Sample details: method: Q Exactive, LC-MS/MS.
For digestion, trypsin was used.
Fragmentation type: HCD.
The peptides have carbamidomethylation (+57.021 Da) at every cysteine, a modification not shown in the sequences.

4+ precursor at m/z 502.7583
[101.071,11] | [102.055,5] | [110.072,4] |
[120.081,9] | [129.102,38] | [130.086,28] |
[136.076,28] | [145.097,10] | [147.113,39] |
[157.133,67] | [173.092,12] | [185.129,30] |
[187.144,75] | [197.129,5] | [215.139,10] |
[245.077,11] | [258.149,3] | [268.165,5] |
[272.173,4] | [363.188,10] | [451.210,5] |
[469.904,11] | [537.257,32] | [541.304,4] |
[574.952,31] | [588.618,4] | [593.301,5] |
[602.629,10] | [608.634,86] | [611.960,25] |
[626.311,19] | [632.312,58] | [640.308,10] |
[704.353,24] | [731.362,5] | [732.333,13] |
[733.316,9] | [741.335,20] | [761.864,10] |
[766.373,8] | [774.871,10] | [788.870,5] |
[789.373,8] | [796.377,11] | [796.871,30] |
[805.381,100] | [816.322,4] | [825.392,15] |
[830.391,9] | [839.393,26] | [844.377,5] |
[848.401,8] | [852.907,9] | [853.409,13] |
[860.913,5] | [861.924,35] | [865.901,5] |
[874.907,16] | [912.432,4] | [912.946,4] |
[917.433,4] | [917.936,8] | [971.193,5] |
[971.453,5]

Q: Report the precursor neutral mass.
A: 2007.004 Da, from (m/z − 1.00728) × 4.

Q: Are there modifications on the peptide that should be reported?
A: No, none.

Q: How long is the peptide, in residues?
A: Peptide length = 17 residues.

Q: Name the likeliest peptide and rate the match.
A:
- LATLSDQVNRRDFESEK [0.99]

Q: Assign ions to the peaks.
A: 147.113 y1; 363.188 y3; 704.353 y11++; 469.904 y11+++; 761.864 y12++; 805.381 y13++; 537.257 y13+++; 861.924 y14++; 574.952 y14+++; 608.634 y15+++; 632.312 y16+++; 185.129 b2; 129.102 y1-H2O; 130.086 y1-NH3; 173.092 y3-H2O++; 796.377 y13-H2O++; 796.871 y13-NH3++; 853.409 y14-NH3++; 268.165 b3-H2O; 157.133 a2; 187.144 internal TL-CO; 197.129 internal TL-H2O; 215.139 internal TL; 101.071 Imm-Q; 102.055 Imm-E; 120.081 Imm-F

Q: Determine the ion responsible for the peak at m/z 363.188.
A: For m/z 363.188, the assignment is y3: the last 3 residues (SEK), charge 1+.